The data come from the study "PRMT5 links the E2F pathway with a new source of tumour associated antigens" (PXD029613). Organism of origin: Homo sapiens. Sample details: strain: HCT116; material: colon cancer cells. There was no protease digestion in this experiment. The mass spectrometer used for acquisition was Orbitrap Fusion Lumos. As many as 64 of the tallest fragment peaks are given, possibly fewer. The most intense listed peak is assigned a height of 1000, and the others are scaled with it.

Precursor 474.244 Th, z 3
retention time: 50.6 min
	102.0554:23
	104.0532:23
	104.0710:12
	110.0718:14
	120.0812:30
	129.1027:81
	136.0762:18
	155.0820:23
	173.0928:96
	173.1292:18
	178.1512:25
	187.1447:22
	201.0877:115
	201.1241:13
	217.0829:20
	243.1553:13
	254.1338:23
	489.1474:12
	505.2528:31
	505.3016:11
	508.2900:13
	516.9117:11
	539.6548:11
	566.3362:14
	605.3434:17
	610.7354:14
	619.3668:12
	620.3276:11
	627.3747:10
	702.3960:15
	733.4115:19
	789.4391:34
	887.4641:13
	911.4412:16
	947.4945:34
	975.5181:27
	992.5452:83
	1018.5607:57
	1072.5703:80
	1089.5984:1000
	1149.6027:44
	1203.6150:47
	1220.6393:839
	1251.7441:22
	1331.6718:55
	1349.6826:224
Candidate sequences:
  AEMPWYQRRIA, probability 99%
Mods: none; Calculated mass: 1419.7081 Da; Explained intensity: 80%; Cleavages seen: 5 of 10; Source protein: Regulator of microtubule dynamics protein 1 (RMDN1, Q96DB5); Species: Homo sapiens; Measured neutral mass: 1419.710 Da; Order not shown by the fragments: W5-I10
Peak annotations: 992.5452 is y7, 1089.5984 is y8, 1220.6393 is y9, 1349.6826 is y10, 201.0877 is b2, 1331.6718 is b10, 789.4391 is y6-17, 975.5181 is y7-17, 1072.5703 is y8-17, 1203.6150 is y9-17, 173.0928 is a2, 887.4641 is internal PWYQRR, 102.0554 is imm E, 104.0532 is imm M, 136.0762 is imm Y